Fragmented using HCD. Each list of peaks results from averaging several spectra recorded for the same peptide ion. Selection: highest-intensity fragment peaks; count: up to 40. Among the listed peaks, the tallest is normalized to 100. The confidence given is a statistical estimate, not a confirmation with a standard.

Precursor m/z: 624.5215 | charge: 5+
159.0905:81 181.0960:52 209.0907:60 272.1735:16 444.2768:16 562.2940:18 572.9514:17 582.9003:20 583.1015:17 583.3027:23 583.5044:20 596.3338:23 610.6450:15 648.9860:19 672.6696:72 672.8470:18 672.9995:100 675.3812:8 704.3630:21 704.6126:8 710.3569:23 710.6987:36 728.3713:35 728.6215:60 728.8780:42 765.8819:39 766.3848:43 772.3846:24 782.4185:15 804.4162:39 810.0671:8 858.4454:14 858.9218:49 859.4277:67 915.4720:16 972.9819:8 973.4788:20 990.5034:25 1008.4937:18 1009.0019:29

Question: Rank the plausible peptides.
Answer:
#1 Q(-17.03)PPGKALEWLADIWWDDKKHYNPSLK, 99%

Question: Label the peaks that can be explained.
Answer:
Imm-W	159.0905
a2	181.0960
b2	209.0907
y4	444.2768
b6	562.2940
y13³⁺	572.9514
y24⁵⁺	582.9003
y24⁵⁺ 13C	583.1015
y24⁵⁺ 13C2	583.3027
y24⁵⁺ 13C3	583.5044
internal-PGKALE	596.3338
y14³⁺	610.6450
y15³⁺	648.9860
y16³⁺	672.6696
y11²⁺	672.8470
y16³⁺ 13C	672.9995
b7	675.3812
y6-NH3	704.3630
y17³⁺	710.3569
y17³⁺ 13C	710.6987
y12²⁺	765.8819
y12²⁺ 13C	766.3848
y18³⁺	772.3846
b8	804.4162
y7	858.4454
y13²⁺	858.9218
y13²⁺ 13C	859.4277
y14²⁺	915.4720
y15²⁺	972.9819
b9-NH3	973.4788
b9	990.5034
y16²⁺	1008.4937
y16²⁺ 13C	1009.0019